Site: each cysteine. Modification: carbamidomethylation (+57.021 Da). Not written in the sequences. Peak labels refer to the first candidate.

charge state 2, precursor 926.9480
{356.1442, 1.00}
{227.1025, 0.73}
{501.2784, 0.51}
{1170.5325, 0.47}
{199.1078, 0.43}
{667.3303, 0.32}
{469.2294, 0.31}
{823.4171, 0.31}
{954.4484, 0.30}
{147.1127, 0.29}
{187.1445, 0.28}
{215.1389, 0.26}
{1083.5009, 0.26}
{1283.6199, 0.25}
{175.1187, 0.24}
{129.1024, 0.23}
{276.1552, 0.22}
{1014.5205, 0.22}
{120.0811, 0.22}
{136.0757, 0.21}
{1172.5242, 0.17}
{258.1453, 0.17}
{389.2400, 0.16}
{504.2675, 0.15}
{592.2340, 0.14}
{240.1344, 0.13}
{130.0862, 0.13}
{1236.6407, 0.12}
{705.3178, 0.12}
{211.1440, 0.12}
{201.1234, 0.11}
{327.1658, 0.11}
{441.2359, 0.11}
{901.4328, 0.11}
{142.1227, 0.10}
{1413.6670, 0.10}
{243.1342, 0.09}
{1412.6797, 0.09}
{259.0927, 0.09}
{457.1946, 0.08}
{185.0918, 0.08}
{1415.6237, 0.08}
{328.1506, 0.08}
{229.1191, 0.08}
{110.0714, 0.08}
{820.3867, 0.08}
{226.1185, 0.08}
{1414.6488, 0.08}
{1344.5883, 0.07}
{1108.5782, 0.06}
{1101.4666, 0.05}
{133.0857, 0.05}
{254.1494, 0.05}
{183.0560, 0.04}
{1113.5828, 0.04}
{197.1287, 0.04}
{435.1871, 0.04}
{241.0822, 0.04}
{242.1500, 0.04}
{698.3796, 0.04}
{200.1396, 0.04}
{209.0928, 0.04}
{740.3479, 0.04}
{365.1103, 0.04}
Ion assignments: 356.14 (int. PEE) | 227.10 (int. PE) | 1170.53 (y10+) | 199.11 (int. TP) | 667.33 (y5+) | 469.23 (int. PEEL) | 823.42 (y7+) | 147.11 (y1+) | 187.14 (a2+) | 215.14 (b2+) | 1083.50 (y9+) | 1283.62 (y11+) | 129.10 (y1-H2O+) | 276.16 (y2+) | 136.08 (imm(Y)) | 258.15 (y2-H2O+) | 389.24 (y3+) | 504.27 (y4+) | 130.09 (y1-NH3+) | 201.12 (int. LS) | 441.24 (b4+) | 243.13 (int. EL) | 259.09 (int. EE) | 457.19 (int. TPEE) | 328.15 (int. TPE) | 229.12 (int. DI) | 197.13 (b2-H2O+) | 435.19 (int. GVYD) | 241.08 (int. EE-H2O) | 209.09 (int. PE-H2O)
Best candidate: ITPEELSEMGVYDIEK
Reliability: 50%
Could also be: LTPEELSEMGVYDIEK (prob. 50%)
Precursor neutral mass: 1851.881 Da

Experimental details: The study's record names Spodoptera frugiperda and Trichoplusia ni. Sample conditions: strain: Sf21; material: cells; extract: tryptic peptides, high pH reversed-phase prefractionated; method: MaxQuant Andromeda peak list, HCD FTMS. The peptides come from proteins digested with trypsin. The software merged each recognised isotope cluster into one peak at charge 1.